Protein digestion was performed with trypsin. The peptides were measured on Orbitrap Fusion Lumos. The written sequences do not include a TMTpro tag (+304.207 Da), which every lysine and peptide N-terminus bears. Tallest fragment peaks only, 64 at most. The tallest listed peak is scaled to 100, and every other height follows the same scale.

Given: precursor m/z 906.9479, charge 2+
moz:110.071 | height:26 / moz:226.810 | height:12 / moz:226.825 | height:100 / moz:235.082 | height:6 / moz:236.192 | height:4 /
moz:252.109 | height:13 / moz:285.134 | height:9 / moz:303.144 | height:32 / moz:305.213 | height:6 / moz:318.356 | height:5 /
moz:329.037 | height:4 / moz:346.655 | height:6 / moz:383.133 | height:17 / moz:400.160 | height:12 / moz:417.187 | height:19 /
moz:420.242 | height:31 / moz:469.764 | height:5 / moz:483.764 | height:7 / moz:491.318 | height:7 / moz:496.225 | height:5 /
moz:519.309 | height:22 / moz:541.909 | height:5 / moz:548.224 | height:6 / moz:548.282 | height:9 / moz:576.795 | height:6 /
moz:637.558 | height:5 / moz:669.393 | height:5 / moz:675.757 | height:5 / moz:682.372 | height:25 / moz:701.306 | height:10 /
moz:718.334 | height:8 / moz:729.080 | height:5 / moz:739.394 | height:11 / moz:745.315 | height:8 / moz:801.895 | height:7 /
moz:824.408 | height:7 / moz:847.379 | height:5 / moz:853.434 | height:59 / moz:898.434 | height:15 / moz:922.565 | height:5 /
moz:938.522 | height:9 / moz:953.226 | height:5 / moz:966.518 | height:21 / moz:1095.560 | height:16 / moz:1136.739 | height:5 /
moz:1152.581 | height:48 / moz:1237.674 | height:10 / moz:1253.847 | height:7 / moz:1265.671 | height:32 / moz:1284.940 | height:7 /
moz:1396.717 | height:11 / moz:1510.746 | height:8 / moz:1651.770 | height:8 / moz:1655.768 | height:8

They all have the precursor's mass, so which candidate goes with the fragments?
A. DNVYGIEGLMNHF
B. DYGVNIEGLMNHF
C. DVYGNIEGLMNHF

DVYGNIEGLMNHF, candidate C. Count of matched b and y ions: 14 for A, 15 for B and 17 for C.

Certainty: 99%
Ions assigned:
303.14	y2
417.19	y3
548.22	y4
718.33	y6
847.38	y7
420.24	b1
519.31	b2
682.37	b3
739.39	b4
853.43	b5
966.52	b6
1095.56	b7
1152.58	b8
1265.67	b9
1396.72	b10
1510.75	b11
824.41	b12(2+)
285.13	y2-18
400.16	y3-17
701.31	y6-17
491.32	a2
938.52	a6
1237.67	a9
898.43	precursor-17(2+)
252.11	int(NH)
110.07	immonium H
305.21	tag ion